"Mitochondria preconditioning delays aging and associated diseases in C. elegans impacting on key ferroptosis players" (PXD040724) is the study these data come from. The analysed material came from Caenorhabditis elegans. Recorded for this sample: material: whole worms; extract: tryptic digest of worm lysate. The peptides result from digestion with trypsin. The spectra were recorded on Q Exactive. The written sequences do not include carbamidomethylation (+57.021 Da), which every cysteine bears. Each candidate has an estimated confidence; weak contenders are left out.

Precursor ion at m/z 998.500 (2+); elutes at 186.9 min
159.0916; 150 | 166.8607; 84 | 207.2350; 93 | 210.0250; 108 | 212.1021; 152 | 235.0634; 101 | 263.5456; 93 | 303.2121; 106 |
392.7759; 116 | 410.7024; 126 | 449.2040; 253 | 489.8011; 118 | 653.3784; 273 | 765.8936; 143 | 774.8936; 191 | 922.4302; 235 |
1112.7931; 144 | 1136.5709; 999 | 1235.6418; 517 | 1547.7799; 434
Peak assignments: 922.4302 = y7, 1136.5709 = y9 +TL, 1235.6418 = y10 +V, 1547.7799 = y13 +PNT, 449.2040 = b4, 212.1021 = internal PN, 159.0916 = Imm-W
Assignment: YGLDPNTVTLDFADIWR - 0.90
Chemical formula: C92H134N22O28 | Calculated mass: 1994.9738 Da | Share of listed intensity explained: 62% | Backbone bonds with an ion: 4 of 16 | Protein: Probable phytanoyl-CoA dioxygenase (ZK550.6, O62515) | Organism: Caenorhabditis elegans | Observed mass: 1994.985 Da | Order not fixed by the main ion series: Y1-D4, P5-T7, T9-L10, D11-R17